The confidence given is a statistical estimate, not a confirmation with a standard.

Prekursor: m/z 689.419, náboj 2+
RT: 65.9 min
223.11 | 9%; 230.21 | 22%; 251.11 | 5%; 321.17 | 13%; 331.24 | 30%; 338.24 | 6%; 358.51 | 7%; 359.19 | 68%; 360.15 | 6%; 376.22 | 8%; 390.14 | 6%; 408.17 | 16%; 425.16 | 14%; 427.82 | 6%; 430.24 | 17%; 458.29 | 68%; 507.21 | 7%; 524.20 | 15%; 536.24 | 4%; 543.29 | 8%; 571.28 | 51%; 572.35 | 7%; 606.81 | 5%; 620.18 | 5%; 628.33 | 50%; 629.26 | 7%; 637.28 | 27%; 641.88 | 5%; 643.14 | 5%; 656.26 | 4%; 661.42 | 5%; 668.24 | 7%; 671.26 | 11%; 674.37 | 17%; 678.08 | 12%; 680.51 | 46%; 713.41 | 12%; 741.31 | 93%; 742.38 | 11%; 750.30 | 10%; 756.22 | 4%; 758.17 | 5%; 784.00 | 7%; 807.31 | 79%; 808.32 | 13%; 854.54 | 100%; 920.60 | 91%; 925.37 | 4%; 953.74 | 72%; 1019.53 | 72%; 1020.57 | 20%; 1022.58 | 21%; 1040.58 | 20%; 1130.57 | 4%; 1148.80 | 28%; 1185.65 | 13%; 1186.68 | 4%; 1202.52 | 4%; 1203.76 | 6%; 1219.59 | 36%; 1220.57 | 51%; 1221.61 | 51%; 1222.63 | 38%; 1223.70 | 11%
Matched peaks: y2 +YR 338.24, y3 +S 425.16, y4 +V 524.20, y5 +L 637.28, y6 +I 750.30, y6++ 376.22, y7 +G 807.31, y8 +L 920.60, y9 +V 1019.53, b1 +[TMT6plex]-E 359.19, b2 +V 458.29, b3 +L 571.28, b4 +G 628.33, b5 +I 741.31, b6 +L 854.54, b8 +VS 1040.58, b9 +Y 1203.76, y2-NH3 321.17, y3-NH3 408.17, y4-NH3 507.21, b8-H2O 1022.58, b9-H2O 1185.65, a1 331.24, a2 430.24, a3 543.29, a5 713.41, p-H2O++ 680.51, b1 13C 360.15, b3 13C 572.35, b4 13C 629.26, b5 13C 742.38, y7 13C 808.32, y9 13C 1020.57, b9-H2O 13C 1186.68
Hits:
1. [TMT6plex]-EVLGILVSYR, 0.99
Bonds covered: 9 of 9
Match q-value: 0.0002
Protein match: Beta-arrestin-2 (ARRB2, P32121)
Protein positions: 314-323
Taxon: Homo sapiens
Observed mass: 1376.823 Da
Residues the ladder does not order: none

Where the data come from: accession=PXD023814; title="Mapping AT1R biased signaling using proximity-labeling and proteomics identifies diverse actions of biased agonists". Species sampled: Homo sapiens. Sample conditions: material: cells (streptavidin-enriched proximity-labeled proteins); genotype: doxycycline-inducible AT1R-APEX overexpression; extract: biotin-streptavidin enrichment; method: TMT multiplexed labeling, Orbitrap. Proteins were digested with trypsin. The fragments were produced by CID. Expect fragment mass errors of up to 0.5 m/z.